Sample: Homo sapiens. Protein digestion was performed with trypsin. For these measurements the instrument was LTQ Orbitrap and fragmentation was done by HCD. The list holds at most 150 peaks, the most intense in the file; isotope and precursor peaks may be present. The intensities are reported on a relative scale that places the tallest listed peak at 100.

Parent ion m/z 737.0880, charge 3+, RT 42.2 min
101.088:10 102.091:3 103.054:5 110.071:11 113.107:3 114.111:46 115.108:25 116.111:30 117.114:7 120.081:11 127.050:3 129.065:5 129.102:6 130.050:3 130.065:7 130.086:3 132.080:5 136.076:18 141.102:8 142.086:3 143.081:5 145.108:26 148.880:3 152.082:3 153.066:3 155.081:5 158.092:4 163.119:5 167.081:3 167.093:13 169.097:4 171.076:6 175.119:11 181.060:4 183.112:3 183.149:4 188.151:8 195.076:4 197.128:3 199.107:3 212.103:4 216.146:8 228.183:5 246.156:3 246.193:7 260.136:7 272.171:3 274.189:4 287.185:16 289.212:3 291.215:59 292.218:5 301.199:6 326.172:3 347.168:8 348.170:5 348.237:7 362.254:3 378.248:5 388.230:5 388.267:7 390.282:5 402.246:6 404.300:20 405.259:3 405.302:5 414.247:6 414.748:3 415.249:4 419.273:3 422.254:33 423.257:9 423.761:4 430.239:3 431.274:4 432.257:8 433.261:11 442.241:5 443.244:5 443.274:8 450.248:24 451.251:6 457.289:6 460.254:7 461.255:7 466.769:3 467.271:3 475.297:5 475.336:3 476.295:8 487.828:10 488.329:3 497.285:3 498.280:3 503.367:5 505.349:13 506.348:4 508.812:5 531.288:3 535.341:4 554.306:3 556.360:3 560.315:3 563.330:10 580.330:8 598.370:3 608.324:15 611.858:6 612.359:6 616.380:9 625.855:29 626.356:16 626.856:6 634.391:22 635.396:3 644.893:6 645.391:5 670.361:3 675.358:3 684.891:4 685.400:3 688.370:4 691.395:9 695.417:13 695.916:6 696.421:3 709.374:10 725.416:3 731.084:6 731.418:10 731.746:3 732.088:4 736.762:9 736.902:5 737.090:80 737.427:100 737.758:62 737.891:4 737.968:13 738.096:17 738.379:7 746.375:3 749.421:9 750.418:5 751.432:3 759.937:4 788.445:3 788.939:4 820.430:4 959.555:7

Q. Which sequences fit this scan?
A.
* [+144.1021]-AAYLQETGK[+144.1021]PLDETLK[+144.1021] [secure]

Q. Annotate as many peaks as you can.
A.
m/z 291.215: y1
m/z 404.300: y2
m/z 505.349: y3
m/z 634.391: y4
m/z 749.421: y5
m/z 959.555: y7
m/z 616.380: y8^2
m/z 644.893: y9^2
m/z 695.417: y10^2
m/z 759.937: y11^2
m/z 216.146: b1
m/z 287.185: b2
m/z 450.248: b3
m/z 563.330: b4
m/z 691.395: b5
m/z 820.430: b6
m/z 625.855: b9^2
m/z 788.445: b12^2
m/z 274.189: y1-17
m/z 751.432: y11-17^2
m/z 188.151: a1
m/z 422.254: a3
m/z 535.341: a4
m/z 731.084: parent-18^3
m/z 731.418: parent-17^3
m/z 737.090: parent^3
m/z 326.172: internal PLD
m/z 431.274: internal TGK[+144.1021]
m/z 560.315: internal ETGK[+144.1021]
m/z 598.370: internal K[+144.1021]PLD
m/z 136.076: imm(Y)
m/z 145.108: intact tag
m/z 114.111: reporter
m/z 115.108: reporter
m/z 116.111: reporter
m/z 117.114: reporter
m/z 292.218: y1 iso1
m/z 405.302: y2 iso1
m/z 423.257: a3 iso1
m/z 451.251: b3 iso1
m/z 506.348: y3 iso1
m/z 626.356: b9^2 iso1
m/z 626.856: b9^2 iso2
m/z 635.396: y4 iso1
m/z 645.391: y9^2 iso1
m/z 695.916: y10^2 iso1
m/z 696.421: y10^2 iso2
m/z 731.746: parent-17^3 iso1
m/z 737.427: parent^3 iso1
m/z 737.758: parent^3 iso2
m/z 738.096: parent^3 iso3
m/z 750.418: y5 iso1

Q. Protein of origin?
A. Annexin A1 (ANXA1, P04083), residues 82 to 97.

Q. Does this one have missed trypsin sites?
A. None present.

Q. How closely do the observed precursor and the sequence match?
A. With a calculated m/z of 737.0862, the error comes to +2.5 ppm.

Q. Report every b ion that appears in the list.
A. b1, b2, b3, b4, b5, b6, b9 and b12.